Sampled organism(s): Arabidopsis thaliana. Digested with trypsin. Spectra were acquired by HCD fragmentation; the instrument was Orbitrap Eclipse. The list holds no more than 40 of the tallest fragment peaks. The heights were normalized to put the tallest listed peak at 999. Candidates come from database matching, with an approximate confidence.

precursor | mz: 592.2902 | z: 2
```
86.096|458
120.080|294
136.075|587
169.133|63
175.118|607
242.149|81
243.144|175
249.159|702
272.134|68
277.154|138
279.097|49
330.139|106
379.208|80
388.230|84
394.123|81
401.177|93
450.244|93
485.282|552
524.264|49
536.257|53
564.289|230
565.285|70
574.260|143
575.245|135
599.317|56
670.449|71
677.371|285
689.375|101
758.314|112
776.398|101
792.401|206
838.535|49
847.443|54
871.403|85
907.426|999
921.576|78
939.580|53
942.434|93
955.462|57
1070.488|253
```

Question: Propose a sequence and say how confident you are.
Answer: LYDDLNAGFR
Assignment confidence: firm, 99%

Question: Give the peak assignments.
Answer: 86.10 is imm L/I, 120.08 is imm F, 136.08 is imm Y, 175.12 is y1, 249.16 is a2, 277.15 is b2, 279.10 is int(YD), 379.21 is y3, 394.12 is int(YDD), 450.24 is y4, 564.29 is y5, 677.37 is y6, 792.40 is y7, 907.43 is y8, 1070.49 is y9

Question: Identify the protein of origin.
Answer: V-type proton ATPase catalytic subunit A (VHA-A, O23654), residues 607 to 616; the same sequence is also encoded elsewhere (other genes: 1).

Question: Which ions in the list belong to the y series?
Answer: y1, y3, y4, y5, y6, y7, y8 and y9.